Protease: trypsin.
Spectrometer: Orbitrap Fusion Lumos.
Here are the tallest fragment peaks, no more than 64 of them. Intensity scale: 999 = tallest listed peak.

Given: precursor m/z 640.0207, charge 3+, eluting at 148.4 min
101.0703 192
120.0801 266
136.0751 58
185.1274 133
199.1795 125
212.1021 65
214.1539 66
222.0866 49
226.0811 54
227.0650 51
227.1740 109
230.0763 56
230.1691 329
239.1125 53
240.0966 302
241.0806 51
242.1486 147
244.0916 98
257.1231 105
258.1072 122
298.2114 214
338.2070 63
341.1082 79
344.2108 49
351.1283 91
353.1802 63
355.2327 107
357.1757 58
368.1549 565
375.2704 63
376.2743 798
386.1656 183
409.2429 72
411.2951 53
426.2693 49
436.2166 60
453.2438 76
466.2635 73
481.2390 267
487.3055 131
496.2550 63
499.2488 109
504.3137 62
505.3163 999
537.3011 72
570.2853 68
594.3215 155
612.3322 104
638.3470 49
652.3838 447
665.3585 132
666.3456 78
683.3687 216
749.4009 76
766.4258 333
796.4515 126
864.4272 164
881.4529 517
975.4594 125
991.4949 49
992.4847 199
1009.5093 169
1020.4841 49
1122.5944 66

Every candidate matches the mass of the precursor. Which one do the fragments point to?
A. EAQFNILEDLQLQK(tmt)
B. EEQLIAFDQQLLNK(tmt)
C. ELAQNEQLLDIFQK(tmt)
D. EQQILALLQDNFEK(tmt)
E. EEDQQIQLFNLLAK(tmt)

Answer: D
Matched b and y ions: 2 for A, 1 for B, 1 for C, 13 for D and 1 for E.

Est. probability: 0.99
Fragment matches: 101.07: immonium Q, 120.08: immonium F, 185.13: internal LA, 199.18: internal IL-CO, 214.15: internal QI-CO, 227.17: internal IL, 230.08: internal DN, 230.17: cleaved tag, 240.10: b2-H2O, 241.08: b2-NH3, 242.15: internal QI, 244.09: internal QD, 257.12: internal QQ, 258.11: b2, 298.21: internal ILA, 355.23: internal QIL, 357.18: internal LQD, 368.15: b3-H2O, 376.27: y1, 386.17: b3, 411.30: internal ILAL, 426.27: internal QILA, 481.24: b4-H2O, 487.31: y2-H2O, 496.26: y6-H2O^2, 499.25: b4, 505.32: y2, 594.32: b5-H2O, 612.33: b5, 652.38: y3, 665.36: b6-H2O, 666.35: b6-NH3, 683.37: b6, 749.40: y4-NH3, 766.43: y4, 796.45: b7, 864.43: y5-NH3, 881.45: y5, 991.49: y6-H2O, 992.48: y6-NH3, 1009.51: y6, 1122.59: y7